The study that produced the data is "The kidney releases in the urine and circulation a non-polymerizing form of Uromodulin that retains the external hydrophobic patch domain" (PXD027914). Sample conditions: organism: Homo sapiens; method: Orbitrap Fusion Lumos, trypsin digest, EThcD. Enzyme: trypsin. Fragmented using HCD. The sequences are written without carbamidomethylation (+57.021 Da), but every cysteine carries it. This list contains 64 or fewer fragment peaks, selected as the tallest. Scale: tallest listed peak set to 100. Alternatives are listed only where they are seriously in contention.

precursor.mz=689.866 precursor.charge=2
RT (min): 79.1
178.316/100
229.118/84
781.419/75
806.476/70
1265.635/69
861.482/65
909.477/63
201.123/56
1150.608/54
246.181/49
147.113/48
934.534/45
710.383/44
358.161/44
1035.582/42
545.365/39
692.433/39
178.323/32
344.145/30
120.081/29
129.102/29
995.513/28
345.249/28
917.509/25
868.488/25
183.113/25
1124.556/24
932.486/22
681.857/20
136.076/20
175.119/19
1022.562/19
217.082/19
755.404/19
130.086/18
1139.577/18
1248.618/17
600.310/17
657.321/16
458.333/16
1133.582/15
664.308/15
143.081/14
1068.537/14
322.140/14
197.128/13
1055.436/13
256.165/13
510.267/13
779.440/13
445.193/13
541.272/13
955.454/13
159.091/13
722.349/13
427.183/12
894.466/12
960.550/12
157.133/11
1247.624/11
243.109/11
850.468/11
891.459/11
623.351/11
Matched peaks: 147.113 = y1 +K, 246.181 = y2 +V, 345.249 = y3 +V, 458.333 = y4 +L, 545.365 = y5 +S, 692.433 = y6 +F, 806.476 = y7 +N, 934.534 = y8 +Q, 1035.582 = y9 +T, 1150.608 = y10 +D, 1265.635 = y11 +D, 229.118 = b2 +ID, 344.145 = b3 +D, 445.193 = b4 +T, 129.102 = y1-H2O, 130.086 = y1-NH3, 917.509 = y8-NH3, 1133.582 = y10-NH3, 1247.624 = y11-H2O, 1248.618 = y11-NH3, 427.183 = b4-H2O, 201.123 = a2, 217.082 = int. DT, 243.109 = int. QN, 120.081 = imm(F)
Putative peptide: IDDTQNFSLVVK - high, 99%
Elemental formula: C61H99N15O21
Matched intensity: 48%
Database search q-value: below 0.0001
Stretches of unproven order: none